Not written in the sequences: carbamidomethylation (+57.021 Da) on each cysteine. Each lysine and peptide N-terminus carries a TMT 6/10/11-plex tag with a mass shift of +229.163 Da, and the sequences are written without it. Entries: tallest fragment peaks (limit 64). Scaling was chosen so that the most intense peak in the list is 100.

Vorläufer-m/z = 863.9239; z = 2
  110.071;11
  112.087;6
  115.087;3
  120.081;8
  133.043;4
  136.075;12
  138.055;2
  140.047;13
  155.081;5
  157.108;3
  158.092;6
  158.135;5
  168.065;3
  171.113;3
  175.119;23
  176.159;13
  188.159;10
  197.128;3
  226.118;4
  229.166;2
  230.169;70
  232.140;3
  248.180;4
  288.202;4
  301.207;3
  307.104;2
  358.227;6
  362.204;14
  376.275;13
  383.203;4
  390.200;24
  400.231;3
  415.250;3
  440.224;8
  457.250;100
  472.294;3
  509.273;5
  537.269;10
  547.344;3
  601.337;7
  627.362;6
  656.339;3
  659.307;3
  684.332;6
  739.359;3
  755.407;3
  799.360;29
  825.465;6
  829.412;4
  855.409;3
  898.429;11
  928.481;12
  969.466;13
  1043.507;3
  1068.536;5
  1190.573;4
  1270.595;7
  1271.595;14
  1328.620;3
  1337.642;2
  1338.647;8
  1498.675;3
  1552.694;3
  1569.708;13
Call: CFFDVAVSDGPAGR
Chance of being right: 99%
Modifications: only the fixed ones; Intensity explained: 68%; Bonds covered: 11 of 13; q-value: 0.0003; Source protein: Peptidyl-prolyl cis-trans isomerase (NEMVEDRAFT_v1g197333, A7RHU5); Residues: 13-26; Protein's organism: Nematostella vectensis; Residues the ladder does not order: S8-D9, P11-A12
What each peak is:
y(1) 175.12
y(2) 232.14
y(4) 400.23
y(5) 457.25
y(7) 659.31
y(9) 829.41
y(10) 928.48
y(11) 1043.51
y(12) 1190.57
y(13) 1337.64
b(1) 390.20
b(2) 537.27
b(3) 684.33
b(4) 799.36
b(5) 898.43
b(6) 969.47
b(7) 1068.54
b(9) 1270.60
y(1)-H2O 157.11
y(1)-NH3 158.09
y(4)-NH3 383.20
y(5)-NH3 440.22
a(1) 362.20
a(2) 509.27
a(3) 656.34
precursor-NH3^2 855.41
internal-GP 155.08
internal-VA 171.11
internal-GPA 226.12
imm. R-NH3 112.09
imm. F 120.08
imm. C(cam) 133.04
cleaved tag 230.17

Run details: Species sampled: Nematostella vectensis. Digestion: trypsin. The peptides were measured on Q Exactive.